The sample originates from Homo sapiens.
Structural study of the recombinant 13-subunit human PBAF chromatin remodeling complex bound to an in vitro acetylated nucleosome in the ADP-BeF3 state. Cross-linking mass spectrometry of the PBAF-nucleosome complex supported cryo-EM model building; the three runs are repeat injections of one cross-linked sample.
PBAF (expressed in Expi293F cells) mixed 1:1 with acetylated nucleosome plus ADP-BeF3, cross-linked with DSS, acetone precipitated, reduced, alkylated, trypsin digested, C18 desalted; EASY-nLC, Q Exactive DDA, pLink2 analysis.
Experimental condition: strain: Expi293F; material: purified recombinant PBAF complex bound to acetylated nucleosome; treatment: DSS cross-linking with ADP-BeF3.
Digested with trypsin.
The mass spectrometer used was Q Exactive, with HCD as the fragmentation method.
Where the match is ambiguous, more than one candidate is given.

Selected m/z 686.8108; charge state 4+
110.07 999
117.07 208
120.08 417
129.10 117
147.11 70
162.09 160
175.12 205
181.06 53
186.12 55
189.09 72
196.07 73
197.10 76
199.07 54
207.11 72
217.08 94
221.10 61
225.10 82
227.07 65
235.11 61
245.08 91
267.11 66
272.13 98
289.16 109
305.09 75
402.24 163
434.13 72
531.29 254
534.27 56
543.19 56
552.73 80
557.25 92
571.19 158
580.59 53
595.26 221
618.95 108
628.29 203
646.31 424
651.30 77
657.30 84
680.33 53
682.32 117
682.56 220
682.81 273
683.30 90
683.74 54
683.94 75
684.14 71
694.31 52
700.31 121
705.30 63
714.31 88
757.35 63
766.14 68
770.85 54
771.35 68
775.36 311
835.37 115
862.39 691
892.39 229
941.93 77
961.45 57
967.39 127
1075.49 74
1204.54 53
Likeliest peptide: (+57.02)-SC(+57.02)EHPLADHVSHLENVSEDEINR
ID confidence: strong
Could also be: n/a
Modifications: carbamidomethylation on the N-terminus and carbamidomethylation on C2
Calculated mass: 2743.2256 Da
Explained intensity: 78%
Protein's organism: Homo sapiens
Precursor neutral mass: 2743.214 Da
Peak labels:
H immonium	110.07
a1+	117.07
y1+	175.12
internal SE-CO	189.09
internal SH-CO	197.10
internal SE-H2O	199.07
internal SE	217.08
internal SH	225.10
internal ED-H2O	227.07
internal ED	245.08
internal EH	267.11
y2-NH3+	272.13
y2+	289.16
b2+	305.09
y3+	402.24
b3+	434.13
y4+	531.29
internal PLADH	534.27
a4+	543.19
b9++	552.73
b14+++	557.25
b4+	571.19
b15+++	595.26
b16+++	628.29
y5+	646.31
b17+++	657.30
p-NH3++++	682.56
p-NH3++++ iso1	682.81
b18+++	700.31
b12-H2O++	705.30
b12++	714.31
y6-H2O+	757.35
b13++	770.85
y13++	771.35
y6+	775.36
b14++	835.37
y7+	862.39
b15++	892.39
b16++	941.93
y8+	961.45
b8+	967.39
y9+	1075.49
y10+	1204.54